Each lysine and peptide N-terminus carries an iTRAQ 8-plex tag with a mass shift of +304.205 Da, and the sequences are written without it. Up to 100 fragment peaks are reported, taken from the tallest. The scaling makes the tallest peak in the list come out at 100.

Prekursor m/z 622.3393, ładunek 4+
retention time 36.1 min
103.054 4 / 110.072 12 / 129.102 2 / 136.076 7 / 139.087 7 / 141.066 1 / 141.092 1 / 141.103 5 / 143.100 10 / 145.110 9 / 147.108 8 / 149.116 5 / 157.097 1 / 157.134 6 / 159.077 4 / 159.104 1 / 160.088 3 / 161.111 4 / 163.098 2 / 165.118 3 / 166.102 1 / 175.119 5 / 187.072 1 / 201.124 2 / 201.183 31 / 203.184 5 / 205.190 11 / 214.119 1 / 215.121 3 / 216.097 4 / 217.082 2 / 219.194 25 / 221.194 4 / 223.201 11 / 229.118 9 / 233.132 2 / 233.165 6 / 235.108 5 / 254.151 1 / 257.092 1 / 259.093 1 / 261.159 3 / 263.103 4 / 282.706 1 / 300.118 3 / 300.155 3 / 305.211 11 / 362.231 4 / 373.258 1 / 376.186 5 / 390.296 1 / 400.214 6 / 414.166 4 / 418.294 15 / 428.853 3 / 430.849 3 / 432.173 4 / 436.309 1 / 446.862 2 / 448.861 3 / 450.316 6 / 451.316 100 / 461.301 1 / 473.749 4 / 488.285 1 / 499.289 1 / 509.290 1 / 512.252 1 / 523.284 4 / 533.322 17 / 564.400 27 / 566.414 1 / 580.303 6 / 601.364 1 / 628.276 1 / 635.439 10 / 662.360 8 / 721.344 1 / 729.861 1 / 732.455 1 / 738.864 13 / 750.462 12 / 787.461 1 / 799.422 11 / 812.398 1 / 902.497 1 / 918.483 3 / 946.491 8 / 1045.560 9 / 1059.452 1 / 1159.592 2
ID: LN[Deamidated]EHFVNTTDFLDAIK [0.99]
Molecular formula: C99[13C]14H176N26[15N]2O34
Share of listed intensity explained: 59%
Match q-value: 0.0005
Protein: Isocitrate dehydrogenase [NADP] (A0A3Q1G8R7)
Protein positions: 428-443
Species: Acanthochromis polyacanthus
Observed mass: 2485.328 Da
Matched peaks: 110.072 [H immonium]; 159.077 [DA-CO internal]; 187.072 [DA internal]; 201.124 [LD-CO internal]; 214.119 [VN internal]; 216.097 [NT internal]; 217.082 [TD internal]; 229.118 [LD internal]; 233.165 [FL-CO internal]; 235.108 [DF-CO internal]; 261.159 [FL internal]; 263.103 [DF internal]; 282.706 [y_2++]; 300.155 [LDA internal]; 305.211 [whole tag]; 376.186 [DFL internal]; 390.296 [a_1+]; 400.214 [b_4++]; 418.294 [b_1+]; 432.173 [NTTD internal]; 451.316 [y_1+]; 473.749 [b_5++]; 523.284 [b_6++]; 533.322 [b_2+]; 564.400 [y_2+]; 580.303 [b_7++]; 635.439 [y_3+]; 662.360 [b_3+]; 729.861 [b_10-H2O++]; 732.455 [y_4-H2O+]; 738.864 [b_10++]; 750.462 [y_4+]; 799.422 [b_4+]; 812.398 [b_11++]; 946.491 [b_5+]; 1045.560 [b_6+]; 1159.592 [b_7+]

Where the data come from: Sample origin: Acanthochromis polyacanthus. Conditions of this sample: material: whole brain; time: juvenile, 5 weeks old; extract: protein, tryptic peptides, SCX fractionated; mixed channels: control and elevated CO2 (short-term, long-term, inter-generational) for sensitive and tolerant parental phenotypes. Proteins were digested with trypsin. Measurements were performed with Q Exactive HF as the instrument.